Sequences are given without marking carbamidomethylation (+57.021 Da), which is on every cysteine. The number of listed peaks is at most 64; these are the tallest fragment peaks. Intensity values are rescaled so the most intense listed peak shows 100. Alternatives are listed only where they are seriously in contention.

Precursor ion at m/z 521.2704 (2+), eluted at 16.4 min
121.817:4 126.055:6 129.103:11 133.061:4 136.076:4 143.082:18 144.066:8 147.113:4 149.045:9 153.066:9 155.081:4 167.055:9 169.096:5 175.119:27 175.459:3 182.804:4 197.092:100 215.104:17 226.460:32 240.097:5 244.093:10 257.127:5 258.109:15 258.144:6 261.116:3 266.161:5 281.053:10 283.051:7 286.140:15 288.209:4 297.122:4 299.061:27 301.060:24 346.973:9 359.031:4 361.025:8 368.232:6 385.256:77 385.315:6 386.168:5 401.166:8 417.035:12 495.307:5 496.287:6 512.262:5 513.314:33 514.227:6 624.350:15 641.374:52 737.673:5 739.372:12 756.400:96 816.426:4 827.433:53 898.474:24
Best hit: [Acetyl]-TAADQQPIR
Probability: 99%
Modifications: acetylation on the N-terminus
Molecular formula: C43H72N14O16
Theoretical neutral mass: 1040.5251 Da
Precursor error: +1.1 ppm
Share of listed intensity explained: 71%
Backbone bonds with an ion: 7 of 8
Measured neutral mass: 1040.526 Da
Order taken from the database: P7-I8
Fragment ions:
int AA: 143.082
b1: 144.066
y1: 175.119
b2-H2O: 197.092
b2: 215.104
int DQ: 244.093
int QQ: 257.127
int AAD: 258.109
a3: 258.144
b3: 286.140
y3-NH3: 368.232
y3: 385.256
int AADQ: 386.168
b4: 401.166
y4-H2O: 495.307
y4-NH3: 496.287
p-H2O 2+: 512.262
y4: 513.314
y5-NH3: 624.350
y5: 641.374
y6-NH3: 739.372
y6: 756.400
y7: 827.433
y8: 898.474

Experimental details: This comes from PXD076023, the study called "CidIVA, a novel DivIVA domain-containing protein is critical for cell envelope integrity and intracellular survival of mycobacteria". FLAG immunoprecipitation from cell lysates; reduction with TCEP, alkylation with iodoacetamide, trypsin digestion 16 h at 37 °C, C18 cleanup; LC-MS/MS on Orbitrap, Proteome Discoverer results. Experimental condition: organism: Mycobacterium smegmatis; material: cell lysate immunoprecipitate; treatment: anti-FLAG pull-down; time: 12 h growth. Protein cleavage by trypsin. The measurements used orbitrap as the mass spectrometer and HCD for fragmentation.